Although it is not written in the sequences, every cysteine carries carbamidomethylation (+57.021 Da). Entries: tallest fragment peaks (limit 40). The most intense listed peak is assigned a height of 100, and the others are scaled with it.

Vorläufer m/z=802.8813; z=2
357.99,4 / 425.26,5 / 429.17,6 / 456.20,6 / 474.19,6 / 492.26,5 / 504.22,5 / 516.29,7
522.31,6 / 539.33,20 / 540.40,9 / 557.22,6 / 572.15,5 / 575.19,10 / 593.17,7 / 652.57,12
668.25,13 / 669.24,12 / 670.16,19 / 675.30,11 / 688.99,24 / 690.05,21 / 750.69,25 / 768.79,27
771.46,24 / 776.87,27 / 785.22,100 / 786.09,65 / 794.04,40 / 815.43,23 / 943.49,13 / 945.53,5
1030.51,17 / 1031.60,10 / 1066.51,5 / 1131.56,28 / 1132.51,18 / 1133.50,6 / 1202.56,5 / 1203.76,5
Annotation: y3 +YSR 425.26, y4 +N 539.33, y5 +E 668.25, y6 +F 815.43, y7 +Q 943.49, y8 +S 1030.51, y9 +T 1131.56, y10 +A 1202.56, y11(2+) +T 652.57, b5 474.19, b10 1066.51, y4-17 522.31, b5-18 456.20, parent-18(2+) 794.04, y4+i 540.40, y8+i 1031.60, y9+i 1132.51
Candidates, best first:
  LTSTATSQFENYSR, 0.99
Theoretical neutral mass: 1603.7478 Da
Error: +0.1 ppm
Explained intensity: 36%
Protein's organism: Saccharomyces cerevisiae
Neutral mass: 1603.748 Da

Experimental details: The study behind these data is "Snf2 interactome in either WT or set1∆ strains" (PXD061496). The sample under study is from Saccharomyces cerevisiae. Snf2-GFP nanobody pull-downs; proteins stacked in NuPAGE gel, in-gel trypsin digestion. Sample conditions: material: Snf2-GFP affinity purification; extract: GFP nanobody pull-down, in-gel trypsin digest. The protein sample was treated with trypsin for digestion. Acquisition instrument: Orbitrap Fusion. Fragment tolerance: 0.5 m/z.